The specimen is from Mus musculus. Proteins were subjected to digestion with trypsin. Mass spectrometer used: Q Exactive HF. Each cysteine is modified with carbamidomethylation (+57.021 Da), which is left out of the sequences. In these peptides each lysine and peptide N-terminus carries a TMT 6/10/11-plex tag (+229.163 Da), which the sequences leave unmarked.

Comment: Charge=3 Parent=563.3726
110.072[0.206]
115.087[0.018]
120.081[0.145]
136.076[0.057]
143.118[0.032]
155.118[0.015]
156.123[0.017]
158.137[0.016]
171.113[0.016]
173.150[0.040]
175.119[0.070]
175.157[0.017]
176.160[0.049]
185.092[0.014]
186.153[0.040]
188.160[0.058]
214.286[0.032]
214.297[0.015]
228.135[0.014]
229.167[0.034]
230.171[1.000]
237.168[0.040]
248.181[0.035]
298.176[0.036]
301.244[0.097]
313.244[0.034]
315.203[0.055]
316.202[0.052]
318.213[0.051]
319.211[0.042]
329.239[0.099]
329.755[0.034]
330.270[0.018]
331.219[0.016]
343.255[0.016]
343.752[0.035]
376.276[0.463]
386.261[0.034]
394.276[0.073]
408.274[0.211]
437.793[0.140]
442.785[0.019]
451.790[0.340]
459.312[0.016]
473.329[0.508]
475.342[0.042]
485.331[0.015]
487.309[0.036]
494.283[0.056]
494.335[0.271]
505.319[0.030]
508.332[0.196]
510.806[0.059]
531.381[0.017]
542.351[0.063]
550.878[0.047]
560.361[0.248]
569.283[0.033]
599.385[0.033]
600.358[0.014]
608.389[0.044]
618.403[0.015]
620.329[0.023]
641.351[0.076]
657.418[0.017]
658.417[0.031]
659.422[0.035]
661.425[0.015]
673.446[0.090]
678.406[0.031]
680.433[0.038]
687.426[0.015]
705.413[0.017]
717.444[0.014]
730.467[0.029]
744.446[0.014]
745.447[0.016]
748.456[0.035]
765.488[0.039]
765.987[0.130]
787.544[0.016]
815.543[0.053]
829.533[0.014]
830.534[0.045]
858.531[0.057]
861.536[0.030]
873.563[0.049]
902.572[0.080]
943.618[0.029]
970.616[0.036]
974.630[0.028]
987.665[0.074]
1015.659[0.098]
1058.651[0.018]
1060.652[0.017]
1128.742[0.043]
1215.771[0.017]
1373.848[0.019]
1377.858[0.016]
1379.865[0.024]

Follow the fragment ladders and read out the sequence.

In neutral form, the 3+ precursor at m/z 563.3726 has a mass of 1687.096 Da.

y series, C-terminal residue first, counted from water plus a proton (19.018):
y1 376.276: +357.258 = K(+229.16)
y2 473.329: +97.053 = P
y3 560.361: +87.032 = S
y4 673.446: +113.085 = L/I
y6 873.563: +200.117 = a gap (could be L/I + S, or T + V, in either order)
The whole peptide (MH+) lies 814.54 above the last y ion, matching a gap, not read here

The b-ion series, read from the N-terminus, with a start of 1.007 (one proton):
b1 329.239: +328.232 = V with the terminal +229.16
b3 815.543: +486.304 = a gap (could be E + K(+229.16), in either order)
b4 902.572: +87.029 = S
b5 1015.659: +113.087 = L/I
b6 1128.742: +113.083 = L/I
b7 1215.771: +87.029 = S
The last b ion falls 454.32 short of MH+ minus water, which corresponds to a gap (could be K(+229.16) + P, in either order)

These steps get as far as V[486.304]SLLSPK, leaving the gaps open. L = Leu or Ile.

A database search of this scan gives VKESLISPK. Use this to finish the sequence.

The gap of 486.304 is K(+229.16)E, calculated 486.300.
Peptide mass: 1687.085 Da (calculated).

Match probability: 99%
Annotation:
mz,ion
376.28,y_1
473.33,y_2
237.17,y_2 2+
560.36,y_3
673.45,y_4
873.56,y_6
680.43,y_8 2+
329.24,b_1
343.75,b_2 2+
815.54,b_3
408.27,b_3 2+
902.57,b_4
451.79,b_4 2+
1015.66,b_5
508.33,b_5 2+
1128.74,b_6
1215.77,b_7
608.39,b_7 2+
542.35,y_3-H2O
442.79,b_4-H2O 2+
599.39,b_7-H2O 2+
301.24,a_1
787.54,a_3
987.67,a_5
185.09,internal-SP
298.18,internal-ISP
459.31,internal-KE-CO
487.31,internal-KE
687.43,internal-KESL
230.17,intact tag